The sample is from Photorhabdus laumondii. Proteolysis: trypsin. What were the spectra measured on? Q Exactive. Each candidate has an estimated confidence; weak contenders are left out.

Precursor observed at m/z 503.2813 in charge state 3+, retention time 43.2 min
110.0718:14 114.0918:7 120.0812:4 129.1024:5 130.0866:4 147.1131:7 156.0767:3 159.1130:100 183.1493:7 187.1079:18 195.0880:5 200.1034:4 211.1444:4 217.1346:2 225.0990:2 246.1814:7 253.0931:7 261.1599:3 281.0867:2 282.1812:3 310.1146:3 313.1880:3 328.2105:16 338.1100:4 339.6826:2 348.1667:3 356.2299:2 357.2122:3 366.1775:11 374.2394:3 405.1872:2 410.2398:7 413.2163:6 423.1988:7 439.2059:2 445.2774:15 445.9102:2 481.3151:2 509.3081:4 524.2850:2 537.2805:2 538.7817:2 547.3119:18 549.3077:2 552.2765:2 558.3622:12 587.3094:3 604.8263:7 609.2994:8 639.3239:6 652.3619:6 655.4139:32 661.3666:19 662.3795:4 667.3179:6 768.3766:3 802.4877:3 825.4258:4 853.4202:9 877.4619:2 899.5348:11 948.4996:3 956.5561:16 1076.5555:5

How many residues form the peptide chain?
Peptide length = 14 residues.

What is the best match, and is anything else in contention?
SVIDHGPFPLAQVK (confident, 99%)

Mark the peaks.
a2 (159.1130) | y6 (655.4139) | y12^2+ (661.3666) | y10^2+ (547.3119) | b2 (187.1079) | y6^2+ (328.2105) | y9 (956.5561) | y4 (445.2774) | imm(H) (110.0718) | y5 (558.3622) | int. IDH (366.1775) | y8 (899.5348) | b8 (853.4202) | b6 (609.2994) | y1 (147.1131) | y2 (246.1814) | int. PL-CO (183.1493) | y11^2+ (604.8263) | int. DH (253.0931) | int. PLAQ (410.2398) | int. IDHG (423.1988) | y12-H2O^2+ (652.3619) | y1-H2O (129.1024) | int. HG (195.0880) | int. AQ (200.1034) | a8 (825.4258) | int. PLAQV (509.3081) | imm(F) (120.0812) | int. PL (211.1444) | y1-NH3 (130.0866) | int. DHG (310.1146) | y3-NH3 (357.2122) | y3 (374.2394) | int. LAQ (313.1880) | b3-H2O (282.1812) | y7 (802.4877) | int. HGPF (439.2059) | b5 (552.2765) | y3-H2O (356.2299) | int. DH-CO (225.0990) | a5 (524.2850)

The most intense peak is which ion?
What appears at m/z 159.1130 is a2, namely the first 2 residues (SV), charge 1+, minus CO.

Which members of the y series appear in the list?
y1, y2, y3, y4, y5, y6, y7, y8, y9, y10, y11 and y12.

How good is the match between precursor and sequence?
Expected m/z 503.2804; deviation +1.7 ppm.